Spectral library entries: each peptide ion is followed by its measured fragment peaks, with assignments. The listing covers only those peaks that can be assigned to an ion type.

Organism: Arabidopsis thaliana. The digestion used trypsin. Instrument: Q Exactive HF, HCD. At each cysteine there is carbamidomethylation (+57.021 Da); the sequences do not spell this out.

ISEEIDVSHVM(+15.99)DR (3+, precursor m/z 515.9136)
102.056 17 immonium E
110.072 100 immonium H
173.129 18 a(2)
175.119 21 y(1)
201.123 18 b(2)
346.124 16 int(SEE)
544.262 15 y(9)²⁺
673.304 13 y(5)
696.341 15 y(6)-CH4SO
716.820 17 y(12)²⁺
760.341 37 y(6)
974.427 12 y(8)
Assignment confidence: 99%